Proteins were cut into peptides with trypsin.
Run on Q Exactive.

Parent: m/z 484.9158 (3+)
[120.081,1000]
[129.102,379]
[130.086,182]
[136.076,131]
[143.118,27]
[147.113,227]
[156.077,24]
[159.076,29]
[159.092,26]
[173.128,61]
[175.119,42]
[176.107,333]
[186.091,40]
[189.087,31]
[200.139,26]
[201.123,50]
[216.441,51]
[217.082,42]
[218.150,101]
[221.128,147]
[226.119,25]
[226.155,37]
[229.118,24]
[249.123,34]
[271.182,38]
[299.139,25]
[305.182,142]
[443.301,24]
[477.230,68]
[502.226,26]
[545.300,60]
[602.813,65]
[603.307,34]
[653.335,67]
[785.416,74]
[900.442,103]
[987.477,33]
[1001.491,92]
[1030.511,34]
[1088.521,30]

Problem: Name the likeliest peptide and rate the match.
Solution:
  FTDTERLIGDSAK	99%

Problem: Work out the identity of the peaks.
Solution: y1 at 147.113, y2 at 218.150, y3 at 305.182, y5 at 477.230, y10++ at 545.300, y11++ at 602.813, y12++ at 653.335, b2 at 249.123, y1-H2O at 129.102, y1-NH3 at 130.086, y2-H2O at 200.139, y2-NH3 at 201.123, a2 at 221.128, internal-SA at 159.076, internal-TD-CO at 189.087, internal-TD at 217.082, internal-DTER at 502.226, immonium F at 120.081